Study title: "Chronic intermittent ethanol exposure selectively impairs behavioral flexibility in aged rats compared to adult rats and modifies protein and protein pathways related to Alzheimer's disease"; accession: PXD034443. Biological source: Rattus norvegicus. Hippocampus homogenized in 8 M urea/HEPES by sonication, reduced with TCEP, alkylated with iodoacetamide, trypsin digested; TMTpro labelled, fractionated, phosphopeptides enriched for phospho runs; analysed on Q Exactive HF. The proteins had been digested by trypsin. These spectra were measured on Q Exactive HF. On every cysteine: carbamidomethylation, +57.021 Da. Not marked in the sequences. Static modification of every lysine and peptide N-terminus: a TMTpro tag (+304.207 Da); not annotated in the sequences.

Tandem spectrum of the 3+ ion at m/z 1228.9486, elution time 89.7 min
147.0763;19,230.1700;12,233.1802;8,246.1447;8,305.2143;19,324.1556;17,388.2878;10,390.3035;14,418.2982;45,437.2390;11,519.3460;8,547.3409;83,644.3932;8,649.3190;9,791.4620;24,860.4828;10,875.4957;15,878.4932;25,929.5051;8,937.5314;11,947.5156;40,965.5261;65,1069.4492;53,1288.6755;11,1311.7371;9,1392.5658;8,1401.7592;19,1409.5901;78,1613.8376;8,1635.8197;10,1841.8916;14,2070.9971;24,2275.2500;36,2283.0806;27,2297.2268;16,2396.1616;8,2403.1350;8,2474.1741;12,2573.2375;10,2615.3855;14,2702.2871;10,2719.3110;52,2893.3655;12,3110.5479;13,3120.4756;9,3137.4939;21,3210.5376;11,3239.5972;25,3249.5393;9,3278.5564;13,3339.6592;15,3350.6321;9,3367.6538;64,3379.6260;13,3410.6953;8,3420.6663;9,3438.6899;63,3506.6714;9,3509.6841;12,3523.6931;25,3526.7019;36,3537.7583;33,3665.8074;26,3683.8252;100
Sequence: IEPFSSPPELPDVMKPQDSGGSANEQAVQ, carrying a sodium ion in place of a proton (+21.982 Da) at an undetermined site 90%
Measured neutral mass: 3683.824 Da
Explained peaks: y(1) 147.08 | y(2) 246.14 | cleaved tag 305.21 | PPE internal 324.16 | a(1) 390.30 | b(1) 418.30 | PPEL internal 437.24 | a(2) 519.35 | b(2) 547.34 | b(3) 644.39 | PPELPD internal 649.32 | b(4) 791.46 | b(5)-H2O 860.48 | PDVMK internal 875.50 | b(5) 878.49 | a(6) 937.53 | b(6)-H2O 947.52 | b(6) 965.53 | y(11) 1069.45 | b(9) 1288.68 | y(14)-NH3 1392.57 | b(10) 1401.76 | y(14) 1409.59 | b(12) 1613.84 | y(15) 1841.89 | y(23)-H2O 2702.29 | y(27)-H2O 3120.48 | y(28)-H2O 3249.54 | b(26)-H2O 3350.63